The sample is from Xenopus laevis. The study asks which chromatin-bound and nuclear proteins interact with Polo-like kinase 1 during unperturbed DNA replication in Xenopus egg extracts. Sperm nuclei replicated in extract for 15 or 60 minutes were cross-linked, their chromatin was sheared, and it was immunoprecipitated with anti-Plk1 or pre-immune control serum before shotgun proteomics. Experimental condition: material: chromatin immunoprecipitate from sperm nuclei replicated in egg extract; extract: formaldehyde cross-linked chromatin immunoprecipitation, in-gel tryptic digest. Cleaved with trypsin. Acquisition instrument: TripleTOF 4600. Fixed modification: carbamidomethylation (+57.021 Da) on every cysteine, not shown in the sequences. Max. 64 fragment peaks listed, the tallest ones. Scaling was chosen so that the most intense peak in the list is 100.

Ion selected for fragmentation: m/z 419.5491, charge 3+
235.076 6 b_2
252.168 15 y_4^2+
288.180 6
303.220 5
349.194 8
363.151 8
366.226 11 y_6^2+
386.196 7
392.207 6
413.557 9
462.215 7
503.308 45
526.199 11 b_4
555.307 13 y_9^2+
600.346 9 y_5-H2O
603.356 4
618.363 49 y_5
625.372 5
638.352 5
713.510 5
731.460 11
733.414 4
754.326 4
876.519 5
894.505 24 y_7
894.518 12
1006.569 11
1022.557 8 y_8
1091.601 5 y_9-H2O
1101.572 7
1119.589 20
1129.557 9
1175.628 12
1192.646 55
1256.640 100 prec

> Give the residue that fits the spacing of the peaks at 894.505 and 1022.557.
The gap comes to 128.052. The residue that fits is glutamine (Q), residue mass 128.059.

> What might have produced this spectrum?
M[Oxidation]SQYLDSLRK
Reliability: high, 99%
Could also be: none in contention

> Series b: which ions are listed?
b2 and b4.